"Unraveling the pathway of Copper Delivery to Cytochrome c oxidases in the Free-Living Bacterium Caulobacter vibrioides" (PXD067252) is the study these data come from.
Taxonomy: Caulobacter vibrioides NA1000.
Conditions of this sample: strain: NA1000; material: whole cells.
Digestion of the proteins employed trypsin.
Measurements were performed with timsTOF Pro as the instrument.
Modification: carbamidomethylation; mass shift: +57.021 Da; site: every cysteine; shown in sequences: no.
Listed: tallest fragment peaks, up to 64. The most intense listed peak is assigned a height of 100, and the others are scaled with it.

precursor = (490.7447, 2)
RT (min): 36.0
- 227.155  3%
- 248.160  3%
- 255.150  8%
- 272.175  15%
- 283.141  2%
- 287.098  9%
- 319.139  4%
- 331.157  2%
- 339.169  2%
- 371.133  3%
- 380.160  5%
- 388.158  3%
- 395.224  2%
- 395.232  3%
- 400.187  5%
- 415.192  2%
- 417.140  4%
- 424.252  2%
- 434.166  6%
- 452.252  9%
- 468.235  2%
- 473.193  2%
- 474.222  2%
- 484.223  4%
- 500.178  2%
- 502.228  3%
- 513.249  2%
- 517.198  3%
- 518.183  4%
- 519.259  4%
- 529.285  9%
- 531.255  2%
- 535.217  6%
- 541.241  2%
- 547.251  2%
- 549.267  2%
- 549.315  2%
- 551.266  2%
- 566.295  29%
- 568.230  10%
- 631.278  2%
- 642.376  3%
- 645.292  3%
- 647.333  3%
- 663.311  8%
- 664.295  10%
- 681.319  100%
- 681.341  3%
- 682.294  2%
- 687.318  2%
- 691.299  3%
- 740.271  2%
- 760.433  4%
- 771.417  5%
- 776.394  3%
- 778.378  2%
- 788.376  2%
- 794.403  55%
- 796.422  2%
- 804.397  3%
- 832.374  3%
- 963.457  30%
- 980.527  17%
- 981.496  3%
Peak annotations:
y2 +TK: 248.160
y3 +F: 395.232
y4 +G: 452.252
y5 +N: 566.295
y6 +D: 681.319
y7 +I: 794.403
b3 +WID: 415.192
y5-17: 549.267
y6-18: 663.311
y6-17: 664.295
y7-18: 776.394
a2: 272.175
DNG internal: 287.098
NGF internal: 319.139
DNGF internal: 434.166
Interpretation: WIDNGFTK (0.99)
Elemental formula: C46H65N11O13
Share of listed intensity explained: 57%
Bond coverage: 6 of 7
Protein's organism: Caulobacter vibrioides
Precursor neutral mass: 979.475 Da
Cleavage: one end was not made by the enzyme